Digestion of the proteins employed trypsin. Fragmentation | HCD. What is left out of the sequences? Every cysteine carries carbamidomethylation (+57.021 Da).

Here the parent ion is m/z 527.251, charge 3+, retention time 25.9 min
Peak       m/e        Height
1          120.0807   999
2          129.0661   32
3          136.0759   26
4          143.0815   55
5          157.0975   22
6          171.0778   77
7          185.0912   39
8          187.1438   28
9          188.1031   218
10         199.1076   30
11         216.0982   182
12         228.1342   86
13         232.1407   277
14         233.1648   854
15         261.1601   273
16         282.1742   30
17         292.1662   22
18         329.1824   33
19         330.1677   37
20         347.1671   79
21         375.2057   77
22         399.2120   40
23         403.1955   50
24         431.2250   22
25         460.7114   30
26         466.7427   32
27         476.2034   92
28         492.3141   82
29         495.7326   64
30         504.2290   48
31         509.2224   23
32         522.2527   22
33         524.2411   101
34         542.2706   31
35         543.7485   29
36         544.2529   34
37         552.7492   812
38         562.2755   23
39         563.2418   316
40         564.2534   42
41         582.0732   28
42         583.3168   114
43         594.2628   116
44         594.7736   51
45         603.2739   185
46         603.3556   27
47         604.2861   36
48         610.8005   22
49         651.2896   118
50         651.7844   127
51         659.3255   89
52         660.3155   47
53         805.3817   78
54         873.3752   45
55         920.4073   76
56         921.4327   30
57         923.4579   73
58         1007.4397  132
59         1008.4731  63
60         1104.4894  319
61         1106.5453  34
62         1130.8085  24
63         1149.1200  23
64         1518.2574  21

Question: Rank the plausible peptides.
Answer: FLNTPSDK[+114.0429]SEDGR
Assignment confidence: near certain, 99%

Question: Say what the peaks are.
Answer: 120.0807 imm. F, 157.0975 internal PS-CO, 185.0912 internal PS, 188.1031 internal NT-CO, 199.1076 internal TP, 216.0982 internal NT, 228.1342 internal LN, 232.1407 y2, 233.1648 a2, 261.1601 b2, 329.1824 internal LNT, 347.1671 y3, 375.2057 b3, 403.1955 y6²⁺, 460.7114 y7²⁺, 476.2034 y4, 504.2290 y8²⁺, 544.2529 b9-NH3²⁺, 563.2418 y5, 564.2534 y5 13C, 594.2628 y10-H2O²⁺, 594.7736 y10-H2O²⁺ 13C, 603.2739 y10²⁺, 651.2896 y11-H2O²⁺, 651.7844 y11-NH3²⁺, 805.3817 y6, 920.4073 y7, 1007.4397 y8

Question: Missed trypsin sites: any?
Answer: Missed sites: 0.

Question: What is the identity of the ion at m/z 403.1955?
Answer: m/z: 403.1955 | Ion: y6²⁺ | Description: the last 6 residues (KSEDGR), charge 2+

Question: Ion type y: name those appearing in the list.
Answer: y2, y3, y4, y5, y6, y7, y8 and y10.